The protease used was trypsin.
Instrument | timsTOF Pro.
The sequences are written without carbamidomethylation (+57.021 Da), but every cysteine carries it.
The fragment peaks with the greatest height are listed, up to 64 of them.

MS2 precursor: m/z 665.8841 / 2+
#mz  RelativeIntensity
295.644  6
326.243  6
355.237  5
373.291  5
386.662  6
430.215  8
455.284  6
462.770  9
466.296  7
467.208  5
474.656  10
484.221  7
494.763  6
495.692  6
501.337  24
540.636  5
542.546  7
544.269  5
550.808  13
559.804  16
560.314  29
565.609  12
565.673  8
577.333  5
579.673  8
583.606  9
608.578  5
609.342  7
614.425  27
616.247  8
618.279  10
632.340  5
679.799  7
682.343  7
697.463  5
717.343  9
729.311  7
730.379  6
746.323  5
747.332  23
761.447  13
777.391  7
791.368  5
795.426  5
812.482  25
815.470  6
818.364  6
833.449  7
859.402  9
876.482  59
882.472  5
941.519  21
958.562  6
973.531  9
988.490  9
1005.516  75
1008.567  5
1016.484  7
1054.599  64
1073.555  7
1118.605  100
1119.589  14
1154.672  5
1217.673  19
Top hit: LVLEDM[+15.9949]IQLLK
Match probability: 0.99
Next best: none
PTMs: oxidation on M6
Elemental formula: C60H107N13O18S
Theoretical neutral mass: 1329.7578 Da
Backbone bonds with an ion: 7 of 10
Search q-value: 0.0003
Explained peaks: 501.337 -> y4; 614.425 -> y5; 761.447 -> y6; 876.482 -> y7; 1005.516 -> y8; 1118.605 -> y9; 559.804 -> y9++; 1217.673 -> y10; 609.342 -> y10++; 326.243 -> b3; 455.284 -> b4; 717.343 -> b6; 812.482 -> y7-CH4SO; 941.519 -> y8-CH4SO; 988.490 -> y8-NH3; 550.808 -> y9-H2O++